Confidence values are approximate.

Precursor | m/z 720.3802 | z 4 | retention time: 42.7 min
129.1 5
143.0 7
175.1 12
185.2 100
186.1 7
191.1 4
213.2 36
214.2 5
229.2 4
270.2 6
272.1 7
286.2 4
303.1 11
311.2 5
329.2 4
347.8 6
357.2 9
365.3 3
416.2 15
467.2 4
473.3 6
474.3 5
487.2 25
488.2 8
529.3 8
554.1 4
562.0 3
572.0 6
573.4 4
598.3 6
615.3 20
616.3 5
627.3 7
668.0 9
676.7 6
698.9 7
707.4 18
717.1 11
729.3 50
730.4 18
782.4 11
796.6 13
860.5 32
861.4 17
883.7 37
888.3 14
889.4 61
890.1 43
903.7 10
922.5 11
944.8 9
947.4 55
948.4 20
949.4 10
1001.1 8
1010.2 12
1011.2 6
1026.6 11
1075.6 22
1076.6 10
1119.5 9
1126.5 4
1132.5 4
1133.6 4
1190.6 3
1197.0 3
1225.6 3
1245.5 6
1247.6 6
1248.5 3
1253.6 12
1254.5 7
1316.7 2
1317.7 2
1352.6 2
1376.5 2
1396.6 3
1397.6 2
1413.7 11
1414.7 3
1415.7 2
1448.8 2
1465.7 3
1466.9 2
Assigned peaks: a2+ 185.2, y25+++ 889.4, y8+ 947.4, y6+ 729.3, b2+ 213.2, y7+ 860.5, y4+ 487.2, y9+ or b21++ 1075.6, y8+ isotope 948.4, y5+ 615.3, y6+ isotope 730.4, y13++ 707.4, y7+ isotope 861.4, y3+ 416.2, b20++ 1010.2, y1+ 175.1, y26+++ 922.5, y13+ 1413.7, b8+ 782.4, y2+ 303.1, b13-H2O++ or b20-H2O+++ 668.0, b4+ 357.2, b20-H2O++ 1001.1, y4+ isotope 488.2, y5-NH3+ 598.3, b3+ 270.2, y11+ 1245.5, y5+ isotope 616.3, b22++ 1132.5, a4+ 329.2, y13+ isotope 1414.7, b14+ 1465.7, y6++ 365.3, y13-NH3+ 1396.6, y12+ 1316.7, y12+ isotope 1317.7, b14+ isotope 1466.9, y13-NH3+ isotope 1397.6
First choice: LVGSEQAPGRDKNIPAGLQSMNQALQR (confidence 0.99)
PTMs: none
Species: Mus musculus
Observed mass: 2877.492 Da

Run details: Sample species: Mus musculus. Recorded for this sample: strain: Swiss; material: brain synaptic membrane fraction; time: postnatal day 15; extract: co-immunoprecipitation, on-bead tryptic digest. Digestion: trypsin. Tandem mass spectra were obtained on Orbitrap Fusion by means of HCD fragmentation. Fragment tolerance: 0.5 m/z.